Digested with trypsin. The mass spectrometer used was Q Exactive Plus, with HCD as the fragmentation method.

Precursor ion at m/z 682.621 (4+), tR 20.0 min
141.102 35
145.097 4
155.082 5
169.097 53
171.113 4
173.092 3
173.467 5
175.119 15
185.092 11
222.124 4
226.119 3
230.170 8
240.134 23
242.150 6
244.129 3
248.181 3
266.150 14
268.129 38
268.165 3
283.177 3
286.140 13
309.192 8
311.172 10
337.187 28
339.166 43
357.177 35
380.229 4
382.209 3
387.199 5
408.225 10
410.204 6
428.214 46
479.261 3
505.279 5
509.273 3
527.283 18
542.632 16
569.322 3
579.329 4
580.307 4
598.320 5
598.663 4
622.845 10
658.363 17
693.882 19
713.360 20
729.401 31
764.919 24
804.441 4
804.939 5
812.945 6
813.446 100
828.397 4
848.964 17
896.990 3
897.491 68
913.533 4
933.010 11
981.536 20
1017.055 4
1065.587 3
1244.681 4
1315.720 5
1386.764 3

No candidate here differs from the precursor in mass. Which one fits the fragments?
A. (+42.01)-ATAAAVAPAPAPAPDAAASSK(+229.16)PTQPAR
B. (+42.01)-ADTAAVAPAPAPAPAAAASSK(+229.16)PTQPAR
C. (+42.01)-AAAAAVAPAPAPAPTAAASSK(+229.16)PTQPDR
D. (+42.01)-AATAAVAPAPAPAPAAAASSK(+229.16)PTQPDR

Answer D: (+42.01)-AATAAVAPAPAPAPAAAASSK(+229.16)PTQPDR.

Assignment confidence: 0.99
What each peak is:
internal-AP-CO	141.102
internal-AT-CO	145.097
internal-AT-H2O	155.082
internal-AP	169.097
internal-AV	171.113
internal-AT	173.092
y1+	175.119
b2+	185.092
internal-QP	226.119
tag ion	230.170
internal-APA	240.134
internal-AAV	242.150
internal-ATA	244.129
internal-PAP	266.150
b3-H2O+	268.129
internal-VAP	268.165
b3+	286.140
internal-APAA	311.172
internal-APAP	337.187
b4-H2O+	339.166
b4+	357.177
internal-PAAAA	382.209
y3+	387.199
internal-PAPAA	408.225
b5-H2O+	410.204
b5+	428.214
internal-PAPAAA	479.261
internal-PAPAPA	505.279
b6-H2O+	509.273
b6+	527.283
y14+++	542.632
y8++	579.329
b7-H2O+	580.307
b7+	598.320
y16+++	598.663
y9++	622.845
y10++	658.363
y11++	693.882
y6+	713.360
y12++	729.401
y13++	764.919
y14-H2O++	804.441
y14-NH3++	804.939
y14++	813.446
y15++	848.964
y16++	897.491
y17++	933.010
y18++	981.536
y19++	1017.055
y20++	1065.587
y9+	1244.681
y10+	1315.720
y11+	1386.764